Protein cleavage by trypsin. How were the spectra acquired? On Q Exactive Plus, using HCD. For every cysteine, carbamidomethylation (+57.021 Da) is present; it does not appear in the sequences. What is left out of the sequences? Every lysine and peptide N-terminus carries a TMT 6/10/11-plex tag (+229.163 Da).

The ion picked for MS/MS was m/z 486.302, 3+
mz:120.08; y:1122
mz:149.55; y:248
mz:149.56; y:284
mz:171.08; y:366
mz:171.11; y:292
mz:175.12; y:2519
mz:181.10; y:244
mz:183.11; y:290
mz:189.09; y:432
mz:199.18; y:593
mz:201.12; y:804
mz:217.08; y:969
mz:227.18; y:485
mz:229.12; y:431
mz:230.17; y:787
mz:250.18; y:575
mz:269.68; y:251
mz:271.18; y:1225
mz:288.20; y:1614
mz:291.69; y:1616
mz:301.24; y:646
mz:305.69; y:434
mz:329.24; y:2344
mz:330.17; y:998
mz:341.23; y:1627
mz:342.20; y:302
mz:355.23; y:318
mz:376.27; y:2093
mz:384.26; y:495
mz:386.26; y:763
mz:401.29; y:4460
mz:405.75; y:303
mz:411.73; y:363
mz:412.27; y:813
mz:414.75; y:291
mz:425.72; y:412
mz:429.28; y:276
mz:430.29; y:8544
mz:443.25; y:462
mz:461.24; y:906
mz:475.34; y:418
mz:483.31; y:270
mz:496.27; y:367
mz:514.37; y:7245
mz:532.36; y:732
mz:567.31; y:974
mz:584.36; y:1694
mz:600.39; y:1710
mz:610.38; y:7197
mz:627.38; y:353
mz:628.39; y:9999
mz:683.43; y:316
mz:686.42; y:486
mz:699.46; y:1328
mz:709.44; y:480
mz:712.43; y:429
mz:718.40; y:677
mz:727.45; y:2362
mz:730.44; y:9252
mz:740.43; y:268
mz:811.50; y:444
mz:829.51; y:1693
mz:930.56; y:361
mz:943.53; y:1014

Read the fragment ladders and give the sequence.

The precursor ion (m/z 486.302, charge 3+) has a neutral mass of 1455.884 Da.

y series from the C-terminal end, starting value H2O + H+ (19.018):
y1 175.12: +156.10 = R
y2 288.20: +113.08 = L/I
y3 401.29: +113.09 = L/I
y4 514.37: +113.08 = L/I
y6 730.44: +216.07 = maybe D + T, or E + S; order not shown
y7 829.51: +99.07 = V
y8 930.56: +101.05 = T
Subtracting the last y ion from MH+: 526.33 = unidentified residues

b series, N-terminal residue first, counted from a proton (1.007):
b1 329.24: +328.23 = V with the terminal +229.16
b2 430.29: +101.05 = T
b4 628.39: +198.10 = maybe P + T; order not shown
b5 727.45: +99.06 = V
b7 943.53: +216.08 = maybe D + T, or E + S; order not shown

b 430.29 plus y 930.56 differs from the neutral mass plus two protons by 97.05 = P

Reading, N- to C-terminus: VTPTV(216.08 Da)LLLR (unresolved stretches are given as masses). L stands for leucine or isoleucine, which have the same mass.

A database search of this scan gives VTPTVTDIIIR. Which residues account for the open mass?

Gap 216.08 -> TD (216.075)
Peptide mass: 1455.886 Da (calculated).

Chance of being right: 99%
Peak annotations:
175.12: y1
183.11: internal TV-H2O
189.09: internal TD-CO
199.18: internal II-CO
201.12: internal TV
217.08: internal TD
227.18: internal II
229.12: internal DI
230.17: intact tag
271.18: y2-NH3
288.20: y2
301.24: a1
329.24: b1
330.17: internal TDI
342.20: internal DII
384.26: y3-NH3
401.29: y3
412.27: b2-H2O
430.29: b2
443.25: internal TDII
514.37: y4
600.39: a4
610.38: b4-H2O
628.39: b4
699.46: a5
709.44: b5-H2O
712.43: y6-H2O
727.45: b5
730.44: y6
811.50: y7-H2O
829.51: y7
930.56: y8
943.53: b7